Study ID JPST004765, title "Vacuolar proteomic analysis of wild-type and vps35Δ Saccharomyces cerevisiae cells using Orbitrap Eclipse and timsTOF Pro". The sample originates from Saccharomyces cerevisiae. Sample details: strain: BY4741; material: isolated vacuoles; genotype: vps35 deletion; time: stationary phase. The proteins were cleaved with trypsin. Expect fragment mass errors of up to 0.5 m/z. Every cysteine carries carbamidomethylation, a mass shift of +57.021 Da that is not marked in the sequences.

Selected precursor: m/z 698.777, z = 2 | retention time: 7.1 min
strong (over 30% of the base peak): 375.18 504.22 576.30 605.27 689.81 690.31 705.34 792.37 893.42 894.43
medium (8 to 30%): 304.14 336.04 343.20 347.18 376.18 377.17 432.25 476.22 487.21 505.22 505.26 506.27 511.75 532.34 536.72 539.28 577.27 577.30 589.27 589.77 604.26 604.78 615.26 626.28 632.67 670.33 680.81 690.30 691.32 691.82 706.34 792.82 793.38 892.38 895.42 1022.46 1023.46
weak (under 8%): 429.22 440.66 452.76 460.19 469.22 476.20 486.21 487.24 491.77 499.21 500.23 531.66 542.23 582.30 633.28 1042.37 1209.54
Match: GMDAETSEADENK
Estimated confidence: 99%
Other contenders: nothing close
PTMs: none
Formula: C53H85N15O27S
Protein: Chromatin assembly factor 1 subunit B (CAC2, Q04199)
Organism: Saccharomyces cerevisiae
Ions assigned: b3 304.14; a4 347.18; b4 375.18; b4 M+1 376.18; a5 476.22; b5-18 486.21; y4-18 or b5-17 487.21; b5 504.22; y4 505.26; y9^2 511.75; y5 576.30; y5 M+1 577.27; y11^2 604.78; b6 605.27; y12^2 670.33; p-18^2 689.81; y6 705.34; y7 792.37; b9 892.38; y8 893.42; y8 M+1 894.43; y9 1022.46